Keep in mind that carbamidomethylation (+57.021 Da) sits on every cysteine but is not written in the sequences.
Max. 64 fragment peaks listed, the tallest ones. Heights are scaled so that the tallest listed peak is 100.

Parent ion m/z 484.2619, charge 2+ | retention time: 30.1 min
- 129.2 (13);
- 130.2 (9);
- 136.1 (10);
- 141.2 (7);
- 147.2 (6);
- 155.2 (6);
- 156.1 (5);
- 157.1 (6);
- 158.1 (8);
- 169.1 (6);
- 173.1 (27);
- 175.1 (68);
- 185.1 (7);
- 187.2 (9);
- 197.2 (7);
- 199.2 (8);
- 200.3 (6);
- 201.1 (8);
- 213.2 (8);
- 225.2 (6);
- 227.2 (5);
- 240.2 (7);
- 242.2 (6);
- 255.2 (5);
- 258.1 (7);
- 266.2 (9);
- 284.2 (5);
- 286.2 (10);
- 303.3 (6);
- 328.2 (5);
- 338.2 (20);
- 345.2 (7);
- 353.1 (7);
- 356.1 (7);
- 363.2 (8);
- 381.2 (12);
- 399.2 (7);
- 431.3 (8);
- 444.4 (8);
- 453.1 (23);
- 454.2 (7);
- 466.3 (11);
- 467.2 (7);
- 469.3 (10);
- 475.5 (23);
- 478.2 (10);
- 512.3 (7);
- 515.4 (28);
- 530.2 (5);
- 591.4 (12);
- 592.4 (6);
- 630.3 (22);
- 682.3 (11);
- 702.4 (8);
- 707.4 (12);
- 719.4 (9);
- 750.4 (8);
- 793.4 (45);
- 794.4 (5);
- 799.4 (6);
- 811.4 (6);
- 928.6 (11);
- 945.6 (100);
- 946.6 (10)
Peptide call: SLDDVIKR plus a sodium ion in place of a proton (+21.982 Da), site not determined (probable, 90%)
Organism: Homo sapiens
Neutral mass: 966.509 Da
Matched peaks:
175.1: y1
303.3: y2
515.4: y4
258.1: y4++
630.3: y5
201.1: b2
338.2: b3
453.1: b4
793.4: b7
157.1: y1-H2O
158.1: y1-NH3
286.2: y2-NH3
399.2: y3-NH3
750.4: y6-NH3
173.1: a2
475.5: precursor-H2O++
454.2: b4 isotope
794.4: b7 isotope

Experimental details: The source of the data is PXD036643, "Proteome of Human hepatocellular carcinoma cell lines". Derived from Homo sapiens. The sample: run type: fraction series; strain: HCCLM3; material: cultured cells; health: hepatocellular carcinoma; medium: DMEM with 10% fetal bovine serum; extract: whole-cell lysate tryptic peptides, high-pH reversed-phase fractionated; fraction: 3. The enzyme used for digestion was trypsin. MS/MS on Q Exactive HF, fragmentation by HCD. Fragments were measured at unit resolution, so match them within 0.5 m/z.